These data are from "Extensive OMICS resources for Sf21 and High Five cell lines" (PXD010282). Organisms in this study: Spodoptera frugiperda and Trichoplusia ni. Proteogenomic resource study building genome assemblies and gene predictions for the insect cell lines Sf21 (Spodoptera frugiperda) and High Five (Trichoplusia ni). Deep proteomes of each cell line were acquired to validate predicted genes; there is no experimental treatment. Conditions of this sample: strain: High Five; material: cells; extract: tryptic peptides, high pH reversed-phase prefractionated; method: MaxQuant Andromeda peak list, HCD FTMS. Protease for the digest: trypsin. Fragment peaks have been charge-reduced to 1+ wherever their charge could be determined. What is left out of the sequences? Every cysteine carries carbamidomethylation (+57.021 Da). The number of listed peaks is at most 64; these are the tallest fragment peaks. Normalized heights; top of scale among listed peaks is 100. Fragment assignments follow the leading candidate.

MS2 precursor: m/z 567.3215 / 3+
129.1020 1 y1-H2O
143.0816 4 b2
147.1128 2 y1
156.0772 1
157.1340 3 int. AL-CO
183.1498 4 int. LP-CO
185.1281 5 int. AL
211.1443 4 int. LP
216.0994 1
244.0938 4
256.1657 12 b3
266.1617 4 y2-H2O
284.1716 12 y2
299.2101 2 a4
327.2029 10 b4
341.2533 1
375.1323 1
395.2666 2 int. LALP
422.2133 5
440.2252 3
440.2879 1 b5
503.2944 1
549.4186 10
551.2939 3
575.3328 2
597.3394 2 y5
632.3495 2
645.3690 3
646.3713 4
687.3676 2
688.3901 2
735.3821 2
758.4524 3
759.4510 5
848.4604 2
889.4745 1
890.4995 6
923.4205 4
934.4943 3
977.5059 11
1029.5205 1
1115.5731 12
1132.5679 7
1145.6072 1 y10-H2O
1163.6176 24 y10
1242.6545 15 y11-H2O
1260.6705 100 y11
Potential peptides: {"AALALPPNNQLALEHK": "firm, 99%"}
Elemental formula: C76H126N22O22; Calculated mass: 1698.9417 Da; Error: +0.6 ppm; Bond coverage: 8 of 15; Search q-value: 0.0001; Species: Trichoplusia ni; Neutral mass: 1698.943 Da